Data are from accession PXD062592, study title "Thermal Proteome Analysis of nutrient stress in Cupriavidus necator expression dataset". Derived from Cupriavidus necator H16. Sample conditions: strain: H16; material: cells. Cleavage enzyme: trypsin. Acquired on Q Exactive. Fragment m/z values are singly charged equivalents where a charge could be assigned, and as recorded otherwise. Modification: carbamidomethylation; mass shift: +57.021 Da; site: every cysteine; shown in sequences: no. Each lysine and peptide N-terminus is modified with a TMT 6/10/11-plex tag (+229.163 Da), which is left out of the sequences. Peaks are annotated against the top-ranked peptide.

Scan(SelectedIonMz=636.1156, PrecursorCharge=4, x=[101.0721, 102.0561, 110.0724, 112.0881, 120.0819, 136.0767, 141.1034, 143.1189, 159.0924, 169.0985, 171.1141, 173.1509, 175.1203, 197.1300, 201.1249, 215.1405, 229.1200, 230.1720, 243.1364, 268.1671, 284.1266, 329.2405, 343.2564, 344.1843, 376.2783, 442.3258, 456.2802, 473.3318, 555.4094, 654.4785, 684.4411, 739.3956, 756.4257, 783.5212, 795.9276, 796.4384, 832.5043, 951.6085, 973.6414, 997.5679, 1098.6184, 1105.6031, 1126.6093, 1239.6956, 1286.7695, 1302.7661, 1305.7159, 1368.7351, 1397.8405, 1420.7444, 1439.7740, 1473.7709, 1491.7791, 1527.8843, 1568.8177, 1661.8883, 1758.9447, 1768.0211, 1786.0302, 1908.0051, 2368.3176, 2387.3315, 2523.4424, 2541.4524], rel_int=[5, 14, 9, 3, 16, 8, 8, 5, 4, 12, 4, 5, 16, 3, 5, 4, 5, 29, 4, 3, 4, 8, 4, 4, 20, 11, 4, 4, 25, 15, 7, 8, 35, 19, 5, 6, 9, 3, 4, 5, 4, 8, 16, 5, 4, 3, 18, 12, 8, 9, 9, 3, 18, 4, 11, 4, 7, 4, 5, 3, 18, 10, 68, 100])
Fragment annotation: {"175.12": "y1 +R", "832.50": "y4 +KWN", "1105.60": "y7 +TGD", "1305.72": "y9 +SI", "1420.74": "y10 +D", "1491.78": "y11 +A", "795.93": "y12++ +V", "1661.89": "y13 +A", "1758.94": "y14 +P", "329.24": "b1 +V", "442.33": "b2 +L", "555.41": "b3 +L", "654.48": "b4 +V", "783.52": "b5 +E", "951.61": "b7 +PA", "1473.77": "y11-H2O", "2541.45": "p", "268.17": "int(PAV)", "102.06": "imm(E)", "112.09": "imm(R-NH3)", "159.09": "imm(W)", "230.17": "tag ion"}
Proposed peptide: VLLVEPAVADSITGDKWNR
Chance of being right: 99%
PTMs: only the fixed ones; Molecular formula: C109[13C]8H191N27[15N]2O33; Share of listed intensity explained: 47%; Bond coverage: 13 of 18; Protein: ABC transporter permease (H16_A2257, Q0K9G7); Position in protein: 122-140; Organism: Cupriavidus necator; Order not shown by the fragments: S11-I12, T13-D15, K16-N18